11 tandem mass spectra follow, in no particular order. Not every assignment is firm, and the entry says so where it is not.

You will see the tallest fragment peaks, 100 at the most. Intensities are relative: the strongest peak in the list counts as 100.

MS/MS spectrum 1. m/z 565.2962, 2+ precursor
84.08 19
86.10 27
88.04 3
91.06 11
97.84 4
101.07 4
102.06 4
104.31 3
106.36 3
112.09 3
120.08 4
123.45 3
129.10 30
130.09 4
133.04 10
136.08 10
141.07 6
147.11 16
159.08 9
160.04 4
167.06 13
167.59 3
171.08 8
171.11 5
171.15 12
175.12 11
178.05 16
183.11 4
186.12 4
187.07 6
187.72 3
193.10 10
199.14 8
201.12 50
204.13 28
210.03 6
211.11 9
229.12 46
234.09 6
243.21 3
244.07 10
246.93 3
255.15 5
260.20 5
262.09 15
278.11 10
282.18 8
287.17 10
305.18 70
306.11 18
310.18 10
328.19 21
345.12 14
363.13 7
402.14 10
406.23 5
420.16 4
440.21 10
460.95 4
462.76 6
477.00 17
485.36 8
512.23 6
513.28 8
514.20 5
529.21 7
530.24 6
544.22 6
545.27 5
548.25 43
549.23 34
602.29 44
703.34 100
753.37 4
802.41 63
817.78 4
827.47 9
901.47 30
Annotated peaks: 102.06 [a1+] | 112.09 [R-NH3 immonium] | 175.12 [y1+] | 201.12 [a2+] | 211.11 [b2-H2O+] | 229.12 [b2+] | 255.15 [y2-NH3+] | 310.18 [b3-H2O+] | 328.19 [b3+] | 545.27 [y5+] | 602.29 [y6+] | 703.34 [y7+] | 802.41 [y8+] | 901.47 [y9+]
Match: EVVVTGS[+27.9949]SAPR, probability 45%; EVVVTGSS[+27.9949]APR, probability 45%
Localization is not certain.

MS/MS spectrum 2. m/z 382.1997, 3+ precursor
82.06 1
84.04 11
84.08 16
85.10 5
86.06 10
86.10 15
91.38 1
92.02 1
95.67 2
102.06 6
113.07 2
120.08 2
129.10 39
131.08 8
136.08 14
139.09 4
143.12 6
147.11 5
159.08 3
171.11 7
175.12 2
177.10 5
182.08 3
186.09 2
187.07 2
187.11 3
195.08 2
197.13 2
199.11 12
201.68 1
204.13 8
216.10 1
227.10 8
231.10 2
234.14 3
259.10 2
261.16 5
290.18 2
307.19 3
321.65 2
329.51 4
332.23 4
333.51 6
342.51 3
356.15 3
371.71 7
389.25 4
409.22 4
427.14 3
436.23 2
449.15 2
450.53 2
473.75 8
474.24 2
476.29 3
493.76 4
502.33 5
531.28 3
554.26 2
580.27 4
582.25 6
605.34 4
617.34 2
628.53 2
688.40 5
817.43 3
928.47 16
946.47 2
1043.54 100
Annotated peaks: 84.04 [E-H2O immonium] | 84.08 [K-NH3 immonium] | 86.10 [L/I immonium] | 102.06 [E immonium] | 129.10 [y1-H2O+] | 147.11 [y1+] | 171.11 [a2+] | 187.11 [y2-NH3+] | 199.11 [b2+] | 204.13 [y2+] | 227.10 [internal PE] | 332.23 [y3+] | 356.15 [internal PEE] | 409.22 [y7++] | 473.75 [y8++] | 502.33 [y5+] | 688.40 [y6+] | 817.43 [y7+] | 928.47 [y8-H2O+] | 1043.54 [y9+]
Match: TPEEE[+57.0215]GLKGK, probability 70%

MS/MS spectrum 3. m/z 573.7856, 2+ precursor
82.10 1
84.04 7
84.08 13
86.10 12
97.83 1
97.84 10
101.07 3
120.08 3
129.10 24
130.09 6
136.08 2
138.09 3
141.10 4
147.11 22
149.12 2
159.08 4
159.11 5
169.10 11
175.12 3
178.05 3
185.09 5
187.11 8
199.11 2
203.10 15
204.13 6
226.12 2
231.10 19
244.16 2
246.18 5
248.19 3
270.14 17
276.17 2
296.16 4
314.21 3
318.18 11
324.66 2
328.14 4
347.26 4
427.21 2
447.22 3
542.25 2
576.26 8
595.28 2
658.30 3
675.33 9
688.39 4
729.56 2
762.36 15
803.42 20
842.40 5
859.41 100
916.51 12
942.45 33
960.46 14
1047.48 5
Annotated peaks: 84.04 [E-H2O immonium] | 84.08 [K-NH3 immonium] | 129.10 [y1-H2O+] | 130.09 [y1-NH3+] | 147.11 [y1+] | 159.11 [a2+] | 169.10 [b2-H2O+] | 185.09 [internal PS] | 187.11 [b2+] | 199.11 [internal TP] | 270.14 [b3-H2O+] | 447.22 [y3+] | 576.26 [y4+] | 658.30 [y5-NH3+] | 675.33 [y5+] | 762.36 [y6+] | 859.41 [y7+] | 942.45 [y8-H2O+] | 960.46 [y8+] | 1047.48 [y9+]
Match: VSTPSVEE[+57.0215]NK, probability 40%

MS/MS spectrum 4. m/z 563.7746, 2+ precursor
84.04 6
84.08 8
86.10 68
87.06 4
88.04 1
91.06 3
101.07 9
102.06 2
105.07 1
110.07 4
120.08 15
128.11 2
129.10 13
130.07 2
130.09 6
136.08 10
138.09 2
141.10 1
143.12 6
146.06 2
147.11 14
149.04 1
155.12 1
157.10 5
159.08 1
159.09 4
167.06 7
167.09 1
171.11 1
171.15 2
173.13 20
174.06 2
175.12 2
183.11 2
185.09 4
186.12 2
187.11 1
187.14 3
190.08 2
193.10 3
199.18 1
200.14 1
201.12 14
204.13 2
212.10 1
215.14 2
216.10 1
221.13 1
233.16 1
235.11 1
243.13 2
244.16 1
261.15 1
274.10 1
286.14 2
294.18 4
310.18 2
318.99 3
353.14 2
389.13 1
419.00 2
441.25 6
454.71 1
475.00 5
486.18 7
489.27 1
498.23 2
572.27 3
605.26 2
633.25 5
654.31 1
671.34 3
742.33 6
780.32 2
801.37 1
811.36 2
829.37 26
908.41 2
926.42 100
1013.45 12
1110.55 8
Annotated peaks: 84.08 [K-NH3 immonium] | 86.10 [L/I immonium] | 88.04 [D immonium] | 120.08 [F immonium] | 129.10 [y1-H2O+] | 130.09 [y1-NH3+] | 147.11 [y1+] | 157.10 [internal SP-CO] | 173.13 [a2+] | 183.11 [b2-H2O+] | 185.09 [internal SP] | 201.12 [b2+] | 274.10 [internal SE[+57.0215]] | 294.18 [y2+] | 389.13 [internal SE[+57.0215]D] | 441.25 [y3+] | 454.71 [y7-H2O++] | 486.18 [internal PSE[+57.0215]D] | 498.23 [y8-H2O++] | 633.25 [internal PSE[+57.0215]DF] | 742.33 [y5+] | 780.32 [internal PSE[+57.0215]DFF] | 811.36 [y6-H2O+] | 829.37 [y6+] | 908.41 [y7-H2O+] | 926.42 [y7+] | 1013.45 [y8+]
Match: ISPSE[+57.0215]DFFK, probability 35%; ISPSED[+57.0215]FFK, probability 35%
Localization is not certain.

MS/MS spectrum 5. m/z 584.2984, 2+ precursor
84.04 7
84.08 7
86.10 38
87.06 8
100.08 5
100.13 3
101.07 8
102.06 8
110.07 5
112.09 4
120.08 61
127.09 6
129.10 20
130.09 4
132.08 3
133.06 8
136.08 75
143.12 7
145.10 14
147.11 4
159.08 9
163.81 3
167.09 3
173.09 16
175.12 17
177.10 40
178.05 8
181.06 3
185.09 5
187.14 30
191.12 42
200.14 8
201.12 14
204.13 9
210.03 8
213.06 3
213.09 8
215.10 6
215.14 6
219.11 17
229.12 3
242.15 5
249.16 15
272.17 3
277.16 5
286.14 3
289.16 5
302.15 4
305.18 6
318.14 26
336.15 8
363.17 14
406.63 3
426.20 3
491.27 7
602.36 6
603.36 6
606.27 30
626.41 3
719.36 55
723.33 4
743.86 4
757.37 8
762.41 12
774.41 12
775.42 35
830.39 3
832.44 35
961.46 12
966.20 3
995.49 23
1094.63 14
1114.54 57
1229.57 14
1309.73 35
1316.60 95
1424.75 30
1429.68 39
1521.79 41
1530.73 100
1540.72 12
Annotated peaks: 84.08 [K-NH3 immonium] | 86.10 [L/I immonium] | 129.10 [y1-H2O+] | 130.09 [y1-NH3+] | 136.08 [Y immonium] | 145.10 [a2+] | 147.11 [y1+] | 173.09 [b2+] | 204.13 [y2+] | 305.18 [y3+] | 318.14 [b3-H2O+] | 336.15 [b3+] | 606.27 [y5+] | 719.36 [y6+] | 832.44 [y7+] | 995.49 [y8+]
Match: ATYLIDE[+57.0215]TGK, probability 40%; ATYLID[+57.0215]ETGK, probability 30%
Localization is not certain.

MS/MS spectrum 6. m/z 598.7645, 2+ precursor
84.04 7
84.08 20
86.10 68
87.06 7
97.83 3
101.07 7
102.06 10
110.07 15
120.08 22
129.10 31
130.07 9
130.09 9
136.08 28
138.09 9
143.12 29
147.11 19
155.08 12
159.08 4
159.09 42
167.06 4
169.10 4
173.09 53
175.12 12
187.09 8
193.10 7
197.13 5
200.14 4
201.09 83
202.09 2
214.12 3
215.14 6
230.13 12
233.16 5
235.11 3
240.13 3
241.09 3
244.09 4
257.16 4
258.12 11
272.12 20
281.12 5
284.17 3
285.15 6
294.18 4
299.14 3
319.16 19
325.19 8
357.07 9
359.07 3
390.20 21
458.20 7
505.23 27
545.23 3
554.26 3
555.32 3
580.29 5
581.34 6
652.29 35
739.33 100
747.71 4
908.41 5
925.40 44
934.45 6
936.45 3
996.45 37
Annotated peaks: 84.04 [E-H2O immonium] | 84.08 [K-NH3 immonium] | 102.06 [E immonium] | 120.08 [F immonium] | 129.10 [y1-H2O+] | 130.09 [y1-NH3+] | 147.11 [y1+] | 159.09 [W immonium] | 173.09 [a2+] | 201.09 [b2+] | 230.13 [internal AW-CO] | 244.09 [internal AD[+57.0215]] | 258.12 [internal AW] | 272.12 [b3+] | 319.16 [y2+] | 390.20 [y3+] | 458.20 [b4+] | 505.23 [y4+] | 652.29 [y5+] | 739.33 [y6+] | 925.40 [y7+] | 996.45 [y8+]
Match: AEAWSFDAD[+57.0215]K, probability 90%

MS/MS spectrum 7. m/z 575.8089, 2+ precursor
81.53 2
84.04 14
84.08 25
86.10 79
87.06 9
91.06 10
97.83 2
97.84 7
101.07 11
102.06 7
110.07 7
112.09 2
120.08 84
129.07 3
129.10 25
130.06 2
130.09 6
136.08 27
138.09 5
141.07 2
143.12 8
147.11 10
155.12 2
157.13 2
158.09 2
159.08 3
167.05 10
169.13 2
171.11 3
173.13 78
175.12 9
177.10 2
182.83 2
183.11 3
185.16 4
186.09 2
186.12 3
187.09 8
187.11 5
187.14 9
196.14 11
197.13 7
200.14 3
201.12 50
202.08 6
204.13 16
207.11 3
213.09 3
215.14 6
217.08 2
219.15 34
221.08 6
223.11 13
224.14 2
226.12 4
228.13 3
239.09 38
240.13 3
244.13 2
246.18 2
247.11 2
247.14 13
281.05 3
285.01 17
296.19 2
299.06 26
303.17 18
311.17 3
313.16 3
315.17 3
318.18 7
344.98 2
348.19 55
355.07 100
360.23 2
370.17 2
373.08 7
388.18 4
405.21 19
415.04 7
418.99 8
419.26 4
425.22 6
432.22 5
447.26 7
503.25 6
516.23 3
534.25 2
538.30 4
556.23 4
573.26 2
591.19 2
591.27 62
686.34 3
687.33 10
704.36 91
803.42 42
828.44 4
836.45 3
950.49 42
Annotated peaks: no ion series assigned
Match: none found

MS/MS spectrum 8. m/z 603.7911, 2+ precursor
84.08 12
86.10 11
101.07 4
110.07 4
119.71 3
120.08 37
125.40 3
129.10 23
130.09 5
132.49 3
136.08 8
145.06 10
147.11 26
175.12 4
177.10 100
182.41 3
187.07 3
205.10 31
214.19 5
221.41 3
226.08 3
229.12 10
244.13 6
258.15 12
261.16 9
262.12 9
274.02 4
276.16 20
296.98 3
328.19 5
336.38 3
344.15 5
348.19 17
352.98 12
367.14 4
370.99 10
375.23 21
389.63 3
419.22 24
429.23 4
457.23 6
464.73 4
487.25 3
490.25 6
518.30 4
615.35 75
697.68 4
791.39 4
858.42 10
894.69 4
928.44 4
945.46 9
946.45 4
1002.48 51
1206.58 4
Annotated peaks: 84.08 [K-NH3 immonium] | 101.07 [Q immonium] | 120.08 [F immonium] | 129.10 [y1-H2O+] | 130.09 [y1-NH3+] | 145.06 [internal GS] | 147.11 [y1+] | 177.10 [a2+] | 205.10 [b2+] | 244.13 [y2-NH3+] | 258.15 [internal VAS] | 261.16 [y2+] | 262.12 [b3+] | 348.19 [y3+] | 419.22 [y4+] | 518.30 [y5+] | 615.35 [y6+] | 858.42 [y8+] | 928.44 [y9-NH3+] | 945.46 [y9+] | 1002.48 [y10+] | 1206.58 [prec+]
Match: GFGSS[+27.9949]QPVASNK, probability 85%

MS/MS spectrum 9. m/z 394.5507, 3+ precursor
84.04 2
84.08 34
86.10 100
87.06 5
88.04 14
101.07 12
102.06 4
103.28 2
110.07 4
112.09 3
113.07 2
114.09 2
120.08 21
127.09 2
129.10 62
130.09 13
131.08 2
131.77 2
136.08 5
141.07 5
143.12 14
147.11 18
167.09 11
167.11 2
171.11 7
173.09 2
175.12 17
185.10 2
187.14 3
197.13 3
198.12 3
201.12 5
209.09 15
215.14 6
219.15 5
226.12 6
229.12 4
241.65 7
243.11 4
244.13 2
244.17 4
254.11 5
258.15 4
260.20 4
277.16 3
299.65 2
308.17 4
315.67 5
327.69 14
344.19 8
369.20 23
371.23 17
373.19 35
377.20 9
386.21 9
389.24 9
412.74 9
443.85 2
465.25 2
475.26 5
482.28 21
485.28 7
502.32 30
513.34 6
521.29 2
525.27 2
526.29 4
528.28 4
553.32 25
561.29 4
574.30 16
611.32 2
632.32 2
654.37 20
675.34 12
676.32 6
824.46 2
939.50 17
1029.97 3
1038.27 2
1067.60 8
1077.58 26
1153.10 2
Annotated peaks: 84.08 [K-NH3 immonium] | 86.10 [L/I immonium] | 87.06 [a1+] | 88.04 [D immonium] | 110.07 [H immonium] | 112.09 [R-NH3 immonium] | 113.07 [b2-H2O++] | 175.12 [y1+] | 185.10 [y2++] | 226.12 [b2-NH3+] | 241.65 [y3++] | 277.16 [y4++] | 327.69 [y5++] | 369.20 [y2+] | 412.74 [y7++] | 465.25 [y3-NH3+] | 482.28 [y3+] | 528.28 [b5+] | 553.32 [y4+] | 611.32 [b6-H2O+] | 654.37 [y5+] | 939.50 [y8+] | 1067.60 [y9+]
Match: NKDGLTALH[+57.0215]R, probability 90%

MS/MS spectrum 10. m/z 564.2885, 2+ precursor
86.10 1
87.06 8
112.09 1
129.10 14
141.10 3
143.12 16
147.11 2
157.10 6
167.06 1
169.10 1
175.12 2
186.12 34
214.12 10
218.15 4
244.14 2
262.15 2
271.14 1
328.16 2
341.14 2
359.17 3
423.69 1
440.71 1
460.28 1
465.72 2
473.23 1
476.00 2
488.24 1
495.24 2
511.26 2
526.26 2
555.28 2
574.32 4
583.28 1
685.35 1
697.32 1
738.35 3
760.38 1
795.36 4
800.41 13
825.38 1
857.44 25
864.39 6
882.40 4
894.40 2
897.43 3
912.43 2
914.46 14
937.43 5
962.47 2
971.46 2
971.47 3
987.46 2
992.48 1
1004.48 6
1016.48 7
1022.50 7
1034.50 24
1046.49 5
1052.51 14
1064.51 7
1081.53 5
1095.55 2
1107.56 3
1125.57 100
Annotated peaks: 86.10 [L/I immonium] | 87.06 [a1+] | 129.10 [y1-H2O+] | 147.11 [y1+] | 186.12 [a2+] | 214.12 [b2+] | 218.15 [y2+] | 328.16 [b3+] | 341.14 [internal NPE] | 460.28 [y4+] | 555.28 [prec-H2O++] | 574.32 [y5+] | 685.35 [y6-H2O+] | 800.41 [y7+] | 897.43 [y8-NH3+] | 914.46 [y8+]
Match: [+57.0215]-GVNPENLEAK, probability 70%

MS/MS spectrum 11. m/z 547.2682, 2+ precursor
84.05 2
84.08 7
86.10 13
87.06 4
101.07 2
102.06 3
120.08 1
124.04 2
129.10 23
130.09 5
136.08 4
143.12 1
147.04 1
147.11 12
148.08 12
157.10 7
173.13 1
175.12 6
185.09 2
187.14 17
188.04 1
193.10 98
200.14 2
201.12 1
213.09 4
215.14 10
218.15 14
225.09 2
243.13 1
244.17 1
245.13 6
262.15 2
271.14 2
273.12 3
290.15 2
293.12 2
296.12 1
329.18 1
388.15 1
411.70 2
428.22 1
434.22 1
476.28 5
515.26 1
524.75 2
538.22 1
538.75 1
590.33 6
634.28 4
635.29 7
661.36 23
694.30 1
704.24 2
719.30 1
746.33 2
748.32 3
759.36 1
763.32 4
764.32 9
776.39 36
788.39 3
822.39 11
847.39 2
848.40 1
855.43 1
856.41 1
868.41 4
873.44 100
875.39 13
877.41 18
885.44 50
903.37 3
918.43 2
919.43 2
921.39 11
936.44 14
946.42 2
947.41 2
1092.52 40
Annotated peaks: 86.10 [L/I immonium] | 87.06 [N immonium] | 136.08 [Y immonium] | 175.12 [y1+] | 185.09 [internal PD-CO] | 187.14 [internal TL-CO] | 193.10 [a1+] | 213.09 [internal PD] | 215.14 [internal TL] | 290.15 [a2+] | 388.15 [internal DANS] | 428.22 [y8-H2O++] | 476.28 [y4+] | 538.75 [prec-NH3++] | 590.33 [y5+] | 661.36 [y6+] | 759.36 [y7-NH3+] | 776.39 [y7+] | 855.43 [y8-H2O+] | 856.41 [y8-NH3+] | 873.44 [y8+]
Match: [+57.0215]-YPDANSTLR, probability 85%

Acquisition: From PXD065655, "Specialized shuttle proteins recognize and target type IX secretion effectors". Biological source: Flavobacterium johnsoniae. The study asks which PorP/SprF-like shuttle proteins recognize Type B C-terminal domains (CTDs) of type IX secretion substrates in Flavobacterium johnsoniae. Strains producing sfGFP fused to various CTDs, or periplasmic sfGFP as a control, were cross-linked and anti-GFP pull-downs were analysed by label-free quantitative proteomics, with three biological replicates each injected three times. Cells cross-linked with DSSO, lysed in DDM, anti-GFP agarose pull-down, short SDS-PAGE stacking, in-gel trypsin digest; nanoLC C18 50 cm, Q Exactive Plus, data-dependent top-10 HCD, label-free quantification. Proteins were proteolysed with trypsin. MS instrument: Q Exactive Plus. Fragment m/z values are singly charged equivalents where a charge could be assigned, and as recorded otherwise.